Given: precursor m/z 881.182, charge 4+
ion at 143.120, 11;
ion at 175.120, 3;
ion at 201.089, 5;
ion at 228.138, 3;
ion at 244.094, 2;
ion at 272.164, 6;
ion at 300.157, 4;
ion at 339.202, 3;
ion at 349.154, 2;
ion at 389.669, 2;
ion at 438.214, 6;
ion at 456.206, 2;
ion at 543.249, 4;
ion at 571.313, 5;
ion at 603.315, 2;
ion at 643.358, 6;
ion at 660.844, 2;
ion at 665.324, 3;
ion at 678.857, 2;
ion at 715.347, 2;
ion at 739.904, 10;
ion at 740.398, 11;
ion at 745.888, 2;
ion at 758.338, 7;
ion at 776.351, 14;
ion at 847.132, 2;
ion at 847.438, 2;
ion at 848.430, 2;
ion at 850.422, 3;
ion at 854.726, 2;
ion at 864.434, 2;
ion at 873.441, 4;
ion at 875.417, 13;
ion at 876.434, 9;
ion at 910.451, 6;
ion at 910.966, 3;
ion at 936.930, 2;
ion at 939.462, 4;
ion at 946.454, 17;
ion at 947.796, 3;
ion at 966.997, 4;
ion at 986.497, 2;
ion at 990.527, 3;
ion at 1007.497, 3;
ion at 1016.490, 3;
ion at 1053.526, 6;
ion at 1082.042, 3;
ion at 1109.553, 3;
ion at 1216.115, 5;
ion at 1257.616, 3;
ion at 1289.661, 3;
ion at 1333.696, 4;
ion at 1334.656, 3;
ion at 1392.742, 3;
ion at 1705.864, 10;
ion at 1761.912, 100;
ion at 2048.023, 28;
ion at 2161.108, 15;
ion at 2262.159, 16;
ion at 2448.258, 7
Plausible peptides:
1. (cam)-IESSSSQVAEGQTLDLNC(cam)LVAGQAHAQVTWHK (low, 40%)
2. anything else (low, 60%)
Observed mass: 3520.699 Da
Interpreted peaks:
ion at 143.120, 11 <a1>;
ion at 175.120, 3 <?>;
ion at 201.089, 5 <?>;
ion at 228.138, 3 <?>;
ion at 244.094, 2 <?>;
ion at 272.164, 6 <a2>;
ion at 300.157, 4 <b2>;
ion at 339.202, 3 <?>;
ion at 349.154, 2 <?>;
ion at 389.669, 2 <?>;
ion at 438.214, 6 <?>;
ion at 456.206, 2 <b4-H2O>;
ion at 543.249, 4 <b5-H2O>;
ion at 571.313, 5 <?>;
ion at 603.315, 2 <y10 2+>;
ion at 643.358, 6 <?>;
ion at 660.844, 2 <?>;
ion at 665.324, 3 <?>;
ion at 678.857, 2 <?>;
ion at 715.347, 2 <?>;
ion at 739.904, 10 <?>;
ion at 740.398, 11 <?>;
ion at 745.888, 2 <?>;
ion at 758.338, 7 <b7-H2O>;
ion at 776.351, 14 <b7>;
ion at 847.132, 2 <?>;
ion at 847.438, 2 <?>;
ion at 848.430, 2 <?>;
ion at 850.422, 3 <?>;
ion at 854.726, 2 <?>;
ion at 864.434, 2 <?>;
ion at 873.441, 4 <?>;
ion at 875.417, 13 <b8>;
ion at 876.434, 9 <?>;
ion at 910.451, 6 <y16 2+>;
ion at 910.966, 3 <?>;
ion at 936.930, 2 <?>;
ion at 939.462, 4 <?>;
ion at 946.454, 17 <b9>;
ion at 947.796, 3 <?>;
ion at 966.997, 4 <y17 2+>;
ion at 986.497, 2 <?>;
ion at 990.527, 3 <?>;
ion at 1007.497, 3 <?>;
ion at 1016.490, 3 <?>;
ion at 1053.526, 6 <?>;
ion at 1082.042, 3 <?>;
ion at 1109.553, 3 <?>;
ion at 1216.115, 5 <?>;
ion at 1257.616, 3 <?>;
ion at 1289.661, 3 <?>;
ion at 1333.696, 4 <y12>;
ion at 1334.656, 3 <?>;
ion at 1392.742, 3 <?>;
ion at 1705.864, 10 <y15>;
ion at 1761.912, 100 <?>;
ion at 2048.023, 28 <y18>;
ion at 2161.108, 15 <y19>;
ion at 2262.159, 16 <y20>;
ion at 2448.258, 7 <?>

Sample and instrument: Species: Homo sapiens. Sample details: material: laser-microdissected glomeruli (FFPE kidney biopsy); clinical group: C3 glomerulonephritis. Digestion was done with trypsin.